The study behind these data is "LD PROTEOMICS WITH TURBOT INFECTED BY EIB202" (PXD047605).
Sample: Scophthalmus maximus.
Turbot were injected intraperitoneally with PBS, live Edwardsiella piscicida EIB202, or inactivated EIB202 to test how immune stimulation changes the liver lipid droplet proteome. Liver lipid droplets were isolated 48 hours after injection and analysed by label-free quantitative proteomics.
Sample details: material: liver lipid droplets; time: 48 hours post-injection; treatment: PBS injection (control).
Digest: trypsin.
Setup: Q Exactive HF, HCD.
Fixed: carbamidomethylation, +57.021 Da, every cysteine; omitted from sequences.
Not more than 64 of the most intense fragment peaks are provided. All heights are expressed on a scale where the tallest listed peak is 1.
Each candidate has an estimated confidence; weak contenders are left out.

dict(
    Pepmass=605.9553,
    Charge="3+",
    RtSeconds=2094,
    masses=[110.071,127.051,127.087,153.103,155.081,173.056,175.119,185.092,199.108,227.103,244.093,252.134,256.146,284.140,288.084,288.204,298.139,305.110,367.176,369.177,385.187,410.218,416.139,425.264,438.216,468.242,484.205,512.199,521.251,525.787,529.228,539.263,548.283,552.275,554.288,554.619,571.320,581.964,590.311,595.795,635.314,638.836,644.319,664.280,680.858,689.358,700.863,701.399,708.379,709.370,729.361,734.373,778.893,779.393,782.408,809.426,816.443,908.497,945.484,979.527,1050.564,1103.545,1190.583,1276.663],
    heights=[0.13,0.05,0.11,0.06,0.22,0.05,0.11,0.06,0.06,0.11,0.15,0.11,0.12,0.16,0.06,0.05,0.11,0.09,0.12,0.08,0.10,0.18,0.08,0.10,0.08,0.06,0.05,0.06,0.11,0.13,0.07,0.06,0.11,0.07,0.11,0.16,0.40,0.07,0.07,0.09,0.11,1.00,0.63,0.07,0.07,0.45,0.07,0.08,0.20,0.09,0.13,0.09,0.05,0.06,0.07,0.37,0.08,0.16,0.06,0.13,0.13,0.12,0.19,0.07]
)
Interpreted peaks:
175.12,y1 +R
288.20,y2 +I
425.26,y3 +H
701.40,y5 +YI
816.44,y6 +D
945.48,y7 +E
1103.55,y9 +GT
552.28,y9++
1190.58,y10 +S
595.80,y10++
644.32,y11++ +P
700.86,y12++ +L
173.06,b2 +GD
288.08,b3 +D
416.14,b4 +Q
529.23,b5 +L
635.31,y11-H2O++
512.20,b5-NH3
110.07,imm(H)
Best hit: GDDQLPSGTEDYIHIR (firm, 99%)
Mods: none
Share of listed intensity explained: 26%
Cleavages seen: 12 of 15
Neutral mass: 1814.844 Da
Order taken from the database: G1-D2, G8-T9, Y12-I13